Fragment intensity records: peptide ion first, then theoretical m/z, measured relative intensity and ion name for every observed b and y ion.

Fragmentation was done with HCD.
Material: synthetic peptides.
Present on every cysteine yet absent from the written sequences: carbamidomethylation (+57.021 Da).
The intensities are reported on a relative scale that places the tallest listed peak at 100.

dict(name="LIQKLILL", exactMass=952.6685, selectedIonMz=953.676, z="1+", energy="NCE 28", MZ=[227.175, 355.234, 483.329, 596.413, 599.449, 709.497, 727.508, 822.581, 840.592], rel_int=[7.00, 24.00, 28.00, 85.99, 10.00, 100.00, 6.00, 66.99, 2.00], ann=["b2", "b3", "b4", "b5", "y5", "b6", "y6", "b7", "y7"])

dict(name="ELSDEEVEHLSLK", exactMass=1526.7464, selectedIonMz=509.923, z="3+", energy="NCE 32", MZ=[147.113, 243.134, 260.197, 299.190, 347.229, 363.711, 413.245, 445.193, 460.313, 477.766, 542.288, 597.372, 599.801, 643.317, 699.859, 726.414, 825.483, 954.525, 1083.568, 1198.595], rel_int=[39.99, 14.00, 16.00, 10.00, 43.99, 9.00, 26.00, 2.00, 30.00, 27.00, 52.98, 42.99, 62.01, 100.00, 3.00, 56.01, 38.99, 22.00, 9.00, 2.00], ann=["y1", "b2", "y2", "y5++", "y3", "y6++", "y7++", "b4", "y4", "y8++", "y9++", "y5", "y10++", "y11++", "y12++", "y6", "y7", "y8", "y9", "y10"])

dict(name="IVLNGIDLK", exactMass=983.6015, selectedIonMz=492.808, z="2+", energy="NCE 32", MZ=[147.113, 213.160, 260.197, 326.244, 375.224, 488.308, 545.329, 659.372, 772.456, 871.525], rel_int=[7.00, 43.99, 21.00, 2.00, 17.00, 3.00, 18.01, 32.01, 100.00, 21.00], ann=["y1", "b2", "y2", "b3", "y3", "y4", "y5", "y6", "y7", "y8"])

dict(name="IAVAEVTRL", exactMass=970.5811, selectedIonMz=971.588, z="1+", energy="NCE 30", MZ=[185.128, 284.197, 288.203, 355.234, 389.251, 484.277, 488.319, 583.345, 617.362, 684.393, 840.494, 858.504], rel_int=[4.00, 7.00, 2.00, 5.00, 4.00, 16.00, 14.00, 6.00, 2.00, 2.00, 14.00, 100.00], ann=["b2", "b3", "y2", "b4", "y3", "b5", "y4", "b6", "y5", "b7", "b8", "y8"])

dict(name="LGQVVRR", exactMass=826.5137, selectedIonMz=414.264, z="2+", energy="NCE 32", MZ=[171.113, 175.119, 265.182, 299.171, 329.211, 331.220, 357.722, 398.240, 430.288, 529.357, 653.409, 657.415, 714.437], rel_int=[11.00, 100.00, 5.00, 18.01, 18.01, 4.00, 35.01, 3.00, 7.00, 9.00, 16.00, 4.00, 16.00], ann=["b2", "y1", "y4++", "b3", "y5++", "y2", "y6++", "b4", "y3", "y4", "b6", "y5", "y6"])

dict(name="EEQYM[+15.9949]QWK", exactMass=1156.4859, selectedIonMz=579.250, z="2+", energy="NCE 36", MZ=[147.113, 259.092, 333.192, 387.151, 461.251, 550.214, 608.286, 771.349, 899.408], rel_int=[68.02, 13.40, 100.00, 9.28, 36.08, 11.34, 65.97, 55.66, 12.37], ann=["y1", "b2", "y2", "b3", "y3", "b4", "y4", "y5", "y6"])

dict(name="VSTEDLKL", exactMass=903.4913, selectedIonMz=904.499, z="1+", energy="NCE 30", MZ=[132.102, 187.108, 260.197, 373.281, 417.198, 488.308, 532.225, 645.309, 718.398, 773.404, 805.430], rel_int=[5.00, 9.00, 99.02, 50.00, 13.00, 31.01, 100.00, 35.01, 16.00, 17.00, 12.00], ann=["y1", "b2", "y2", "y3", "b4", "y4", "b5", "b6", "y6", "b7", "y7"])

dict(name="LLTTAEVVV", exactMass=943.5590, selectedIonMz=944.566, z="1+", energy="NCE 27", MZ=[217.155, 227.175, 316.223, 328.223, 429.271, 445.266, 500.308, 617.350, 629.350, 718.398, 728.419, 827.487], rel_int=[4.00, 4.00, 1.00, 5.00, 4.00, 3.00, 16.00, 2.00, 66.99, 2.00, 100.00, 34.01], ann=["y2", "b2", "y3", "b3", "b4", "y4", "b5", "y6", "b6", "y7", "b7", "b8"])

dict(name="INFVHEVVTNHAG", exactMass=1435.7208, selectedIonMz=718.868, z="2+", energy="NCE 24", MZ=[228.134, 284.135, 375.203, 398.178, 474.271, 482.236, 499.226, 531.770, 598.294, 605.304, 611.330, 645.833, 662.326, 681.352, 697.363, 740.373, 826.405, 839.441, 938.509, 963.464, 1039.557, 1062.533, 1153.600, 1209.601], rel_int=[33.01, 18.01, 52.00, 9.00, 16.00, 28.00, 28.00, 11.00, 14.00, 37.01, 24.00, 87.01, 21.00, 100.00, 18.99, 17.00, 29.00, 16.00, 25.00, 60.01, 8.00, 13.00, 27.00, 8.00], ann=["b2", "y3", "b3", "y4", "b4", "y9++", "y5", "y10++", "y6", "y11++", "b5", "b11++", "y12++", "b12++", "y7", "b6", "y8", "b7", "b8", "y9", "b9", "y10", "b10", "y11"])

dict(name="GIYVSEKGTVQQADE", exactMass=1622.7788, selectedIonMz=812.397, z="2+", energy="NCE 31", MZ=[148.060, 171.113, 263.087, 334.124, 334.176, 433.245, 462.183, 517.779, 520.277, 552.762, 581.809, 590.242, 645.838, 649.319, 681.357, 689.310, 738.870, 777.414, 834.436, 847.379, 935.483, 975.474, 1034.552, 1104.517, 1162.610, 1191.549, 1290.617, 1361.706, 1453.681], rel_int=[32.01, 15.00, 48.00, 16.00, 100.00, 17.00, 18.99, 1.00, 8.00, 1.00, 5.00, 12.00, 8.00, 6.00, 7.00, 3.00, 5.00, 4.00, 5.00, 3.00, 13.00, 10.00, 18.99, 9.00, 17.00, 34.01, 17.00, 3.00, 5.00], ann=["y1", "b2", "y2", "y3", "b3", "b4", "y4", "b10++", "b5", "y10++", "b11++", "y5", "b12++", "b6", "b13++", "y6", "b14++", "b7", "b8", "y8", "b9", "y9", "b10", "y10", "b11", "y11", "y12", "b13", "y13"])

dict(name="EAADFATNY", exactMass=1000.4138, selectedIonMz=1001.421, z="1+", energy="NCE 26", MZ=[182.081, 201.087, 272.124, 296.124, 387.151, 397.172, 468.209, 534.219, 605.257, 615.277, 706.304, 730.304, 801.341, 820.347], rel_int=[1.00, 9.00, 12.00, 23.00, 47.00, 26.00, 20.00, 85.99, 100.00, 20.00, 49.00, 6.00, 6.00, 21.00], ann=["y1", "b2", "b3", "y2", "b4", "y3", "y4", "b5", "b6", "y5", "b7", "y6", "y7", "b8"])